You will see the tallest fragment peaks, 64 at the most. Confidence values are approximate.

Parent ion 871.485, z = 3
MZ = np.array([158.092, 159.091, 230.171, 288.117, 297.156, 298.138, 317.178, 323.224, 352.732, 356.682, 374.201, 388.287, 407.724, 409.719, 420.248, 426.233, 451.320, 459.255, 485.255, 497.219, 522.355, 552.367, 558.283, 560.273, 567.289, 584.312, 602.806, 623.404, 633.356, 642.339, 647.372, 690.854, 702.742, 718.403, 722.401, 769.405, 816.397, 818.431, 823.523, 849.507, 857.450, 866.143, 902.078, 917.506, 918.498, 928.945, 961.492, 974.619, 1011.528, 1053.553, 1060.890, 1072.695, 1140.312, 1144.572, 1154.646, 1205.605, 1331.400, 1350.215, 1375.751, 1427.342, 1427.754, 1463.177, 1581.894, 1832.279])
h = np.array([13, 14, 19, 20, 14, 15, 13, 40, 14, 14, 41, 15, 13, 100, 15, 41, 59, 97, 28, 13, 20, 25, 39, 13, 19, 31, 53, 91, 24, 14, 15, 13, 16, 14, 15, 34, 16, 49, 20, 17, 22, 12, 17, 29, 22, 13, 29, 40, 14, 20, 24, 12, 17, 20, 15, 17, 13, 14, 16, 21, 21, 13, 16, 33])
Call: (tmtpro)-EQANAVSEAVVSSVNTVATK(tmtpro) (highly likely)
Modified residues: a TMTpro tag on the N-terminus and a TMTpro tag on K20 | Chemical formula: C99[13C]14H192N26[15N]4O39 | Monoisotopic mass: 2611.4314 Da | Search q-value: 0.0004 | Stretches of unproven order: E1-A3, N4-A5, S7-N15, T16-V17
Peaks accounted for:
  451.320 y1
  552.367 y2
  623.404 y3
  823.523 y5
  633.356 b3
  818.431 b5
  917.506 b6
  352.732 y4-H2O++

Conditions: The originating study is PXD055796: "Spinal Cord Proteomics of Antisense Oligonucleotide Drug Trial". This one is from Homo sapiens. Conditions of this sample: run type: fraction series; material: spinal cord tissue; extract: high-pH reversed-phase peptide fraction; fraction: 86. Peptides were produced with trypsin as the protease. Fragmentation by HCD; spectra measured on Orbitrap Astral.